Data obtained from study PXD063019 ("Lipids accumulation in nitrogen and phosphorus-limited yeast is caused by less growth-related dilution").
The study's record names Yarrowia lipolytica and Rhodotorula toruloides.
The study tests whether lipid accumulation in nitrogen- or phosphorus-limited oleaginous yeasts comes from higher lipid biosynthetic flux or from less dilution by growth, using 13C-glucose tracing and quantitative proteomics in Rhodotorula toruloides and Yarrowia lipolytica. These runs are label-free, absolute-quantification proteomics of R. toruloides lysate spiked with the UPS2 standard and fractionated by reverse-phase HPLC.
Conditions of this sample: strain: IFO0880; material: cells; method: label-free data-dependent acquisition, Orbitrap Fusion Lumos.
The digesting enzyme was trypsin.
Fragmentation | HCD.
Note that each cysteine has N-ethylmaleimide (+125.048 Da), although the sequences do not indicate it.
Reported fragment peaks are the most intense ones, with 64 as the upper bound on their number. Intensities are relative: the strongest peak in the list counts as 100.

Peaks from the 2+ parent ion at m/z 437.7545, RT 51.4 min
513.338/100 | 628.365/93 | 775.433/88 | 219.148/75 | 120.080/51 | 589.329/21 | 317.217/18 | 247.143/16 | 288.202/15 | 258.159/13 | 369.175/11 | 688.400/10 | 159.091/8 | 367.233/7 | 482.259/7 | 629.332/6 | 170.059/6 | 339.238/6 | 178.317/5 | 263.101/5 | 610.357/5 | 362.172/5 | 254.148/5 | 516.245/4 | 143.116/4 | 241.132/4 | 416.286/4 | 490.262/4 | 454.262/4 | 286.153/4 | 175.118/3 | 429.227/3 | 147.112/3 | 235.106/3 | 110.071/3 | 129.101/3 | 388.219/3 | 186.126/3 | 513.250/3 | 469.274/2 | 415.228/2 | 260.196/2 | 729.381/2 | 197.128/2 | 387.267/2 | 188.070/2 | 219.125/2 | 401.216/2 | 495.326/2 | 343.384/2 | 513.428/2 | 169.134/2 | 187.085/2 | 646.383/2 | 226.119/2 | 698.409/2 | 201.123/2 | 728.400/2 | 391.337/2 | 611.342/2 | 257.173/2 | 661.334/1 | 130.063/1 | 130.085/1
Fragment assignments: 147.112 -> y1 | 260.196 -> y2 | 317.217 -> y3 | 416.286 -> y4 | 513.338 -> y5 | 257.173 -> y5^2+ | 628.365 -> y6 | 775.433 -> y7 | 388.219 -> y7^2+ | 247.143 -> b2 | 362.172 -> b3 | 728.400 -> b7 | 129.101 -> y1-H2O | 130.085 -> y1-NH3 | 610.357 -> y6-H2O | 611.342 -> y6-NH3 | 219.148 -> a2 | 169.134 -> int PV-CO | 197.128 -> int PV | 235.106 -> int FD-CO | 254.148 -> int PVG | 263.101 -> int FD | 367.233 -> int PVGI | 369.175 -> int DPVG | 120.080 -> imm(F)
Candidate peptides: {"VFDPVGIK": "99%"}
Calculated mass: 873.4960 Da | Share of listed intensity explained: 75% | Observed mass: 873.494 Da | Order taken from the database: none